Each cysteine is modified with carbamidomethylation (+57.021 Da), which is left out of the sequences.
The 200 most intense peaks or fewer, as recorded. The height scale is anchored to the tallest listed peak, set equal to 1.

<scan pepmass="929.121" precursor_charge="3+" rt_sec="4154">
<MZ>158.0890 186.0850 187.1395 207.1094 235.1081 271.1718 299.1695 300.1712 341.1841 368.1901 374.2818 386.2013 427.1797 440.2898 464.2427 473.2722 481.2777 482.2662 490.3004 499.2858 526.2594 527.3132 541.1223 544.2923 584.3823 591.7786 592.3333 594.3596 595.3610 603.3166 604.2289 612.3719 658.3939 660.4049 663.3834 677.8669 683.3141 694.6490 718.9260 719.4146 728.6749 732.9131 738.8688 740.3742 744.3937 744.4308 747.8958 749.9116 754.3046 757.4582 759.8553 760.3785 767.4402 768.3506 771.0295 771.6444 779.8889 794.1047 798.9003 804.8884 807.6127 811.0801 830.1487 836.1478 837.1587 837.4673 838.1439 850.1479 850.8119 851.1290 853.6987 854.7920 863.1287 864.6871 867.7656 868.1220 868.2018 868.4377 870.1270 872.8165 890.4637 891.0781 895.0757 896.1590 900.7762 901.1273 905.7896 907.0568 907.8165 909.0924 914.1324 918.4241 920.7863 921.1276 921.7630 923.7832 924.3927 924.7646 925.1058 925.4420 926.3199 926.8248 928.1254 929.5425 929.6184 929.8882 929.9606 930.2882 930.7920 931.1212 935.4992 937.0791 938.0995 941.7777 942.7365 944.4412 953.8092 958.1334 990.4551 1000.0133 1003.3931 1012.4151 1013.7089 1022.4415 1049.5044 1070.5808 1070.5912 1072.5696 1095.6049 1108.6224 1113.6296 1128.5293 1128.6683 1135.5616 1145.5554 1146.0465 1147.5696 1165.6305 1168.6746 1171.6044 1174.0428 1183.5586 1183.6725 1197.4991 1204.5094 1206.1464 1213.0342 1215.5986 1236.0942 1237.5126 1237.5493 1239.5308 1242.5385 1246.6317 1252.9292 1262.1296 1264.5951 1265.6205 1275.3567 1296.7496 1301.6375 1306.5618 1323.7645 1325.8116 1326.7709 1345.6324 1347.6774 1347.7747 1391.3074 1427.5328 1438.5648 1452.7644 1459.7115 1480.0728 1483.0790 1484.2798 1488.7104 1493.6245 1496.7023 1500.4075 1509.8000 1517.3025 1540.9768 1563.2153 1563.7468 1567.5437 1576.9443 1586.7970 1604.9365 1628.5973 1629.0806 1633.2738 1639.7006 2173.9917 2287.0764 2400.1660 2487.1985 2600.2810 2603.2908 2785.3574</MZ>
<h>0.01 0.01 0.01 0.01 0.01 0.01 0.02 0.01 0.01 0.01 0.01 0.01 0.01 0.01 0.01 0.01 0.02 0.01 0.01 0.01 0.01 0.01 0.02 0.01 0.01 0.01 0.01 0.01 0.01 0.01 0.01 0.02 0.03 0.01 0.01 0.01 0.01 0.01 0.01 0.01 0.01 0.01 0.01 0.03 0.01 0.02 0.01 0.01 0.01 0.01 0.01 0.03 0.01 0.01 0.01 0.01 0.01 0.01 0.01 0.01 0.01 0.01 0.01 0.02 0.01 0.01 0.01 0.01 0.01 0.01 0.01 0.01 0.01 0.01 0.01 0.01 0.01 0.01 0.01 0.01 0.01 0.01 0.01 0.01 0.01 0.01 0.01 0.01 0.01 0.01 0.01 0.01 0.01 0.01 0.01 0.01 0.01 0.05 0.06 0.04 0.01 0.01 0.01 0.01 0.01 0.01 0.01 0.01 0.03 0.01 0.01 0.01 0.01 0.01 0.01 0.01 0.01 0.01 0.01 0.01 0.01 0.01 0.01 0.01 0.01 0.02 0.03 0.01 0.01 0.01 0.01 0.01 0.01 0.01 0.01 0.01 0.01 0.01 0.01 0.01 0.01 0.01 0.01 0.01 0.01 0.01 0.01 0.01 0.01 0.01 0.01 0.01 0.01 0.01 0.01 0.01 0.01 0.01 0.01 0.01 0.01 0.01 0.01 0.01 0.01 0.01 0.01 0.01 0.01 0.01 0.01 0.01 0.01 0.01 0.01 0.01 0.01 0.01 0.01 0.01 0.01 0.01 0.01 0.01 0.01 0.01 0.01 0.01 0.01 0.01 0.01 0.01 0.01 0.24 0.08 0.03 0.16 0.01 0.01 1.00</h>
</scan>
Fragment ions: b2 (186.0850) | b3 (299.1695) | b3+i (300.1712) | b4-H2O (368.1901) | b4 (386.2013) | b5-H2O (481.2777) | b5-NH3 (482.2662) | b5 (499.2858) | a6 (584.3823) | b6-H2O (594.3596) | b6 (612.3719) | b9-NH3 (935.4992) | y11 (1049.5044) | y12-NH3 (1145.5554) | y13-H2O (1215.5986) | b12 (1301.6375) | y14 (1347.6774) | y21 (2173.9917) | y22 (2287.0764) | y23 (2400.1660) | y24 (2487.1985) | y25 (2600.2810) | parent (2785.3574)
Shortlist:
- NAISIIPENADYHNALGAALEDSGMAK, weak, 60%
Measured neutral mass: 2784.341 Da

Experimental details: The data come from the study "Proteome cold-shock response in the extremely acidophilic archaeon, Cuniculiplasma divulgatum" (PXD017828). This sample is of Cuniculiplasma divulgatum origin. Conditions of this sample: strain: S5 (JCM 30642T); material: cells; medium: modified DSMZ medium 88. Protease used: trypsin.